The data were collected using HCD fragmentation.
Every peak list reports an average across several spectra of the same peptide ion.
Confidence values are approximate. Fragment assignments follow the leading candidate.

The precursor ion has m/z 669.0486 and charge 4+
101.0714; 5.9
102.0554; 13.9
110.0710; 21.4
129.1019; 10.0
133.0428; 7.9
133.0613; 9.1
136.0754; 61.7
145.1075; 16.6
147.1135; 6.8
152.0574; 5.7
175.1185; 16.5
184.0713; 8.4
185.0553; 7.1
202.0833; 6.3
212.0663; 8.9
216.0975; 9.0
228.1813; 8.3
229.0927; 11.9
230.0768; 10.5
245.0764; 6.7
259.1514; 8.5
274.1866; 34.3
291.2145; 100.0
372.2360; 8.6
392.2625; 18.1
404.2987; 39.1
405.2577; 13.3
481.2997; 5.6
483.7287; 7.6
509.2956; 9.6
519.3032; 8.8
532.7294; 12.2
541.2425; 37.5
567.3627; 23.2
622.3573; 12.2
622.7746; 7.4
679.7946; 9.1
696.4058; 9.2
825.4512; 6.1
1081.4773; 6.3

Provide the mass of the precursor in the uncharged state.
Result 2672.165 Da; calc: (m/z − 1.00728) × 4.

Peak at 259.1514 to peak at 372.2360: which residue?
The gap comes to 113.0846. The residue that fits is leucine or isoleucine (L/I), residue mass 113.0841.

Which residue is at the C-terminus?
Lysine (K)

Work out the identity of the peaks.
imm. E at 102.0554, imm. H at 110.0710, imm. C(cam) at 133.0428, imm. Y at 136.0754, cleaved tag at 145.1075, internal ND-CO at 202.0833, internal NT at 216.0975, internal NN at 229.0927, internal ND at 230.0768, internal DE at 245.0764, b1 at 259.1514, y1-NH3 at 274.1866, y1 at 291.2145, b2 at 372.2360, y2 at 404.2987, a3 at 481.2997, b7++ at 483.7287, b3 at 509.2956, b8-NH3++ at 532.7294, b8++ at 541.2425, y3 at 567.3627, b9++ at 622.7746, b10++ at 679.7946, y4 at 696.4058, y5 at 825.4512, b8 at 1081.4773

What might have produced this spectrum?
[iTRAQ4plex]-NIHNNNDDYNTNC[Carbamidomethyl]DEEYIK[iTRAQ4plex]
Confidence: near certain, 99%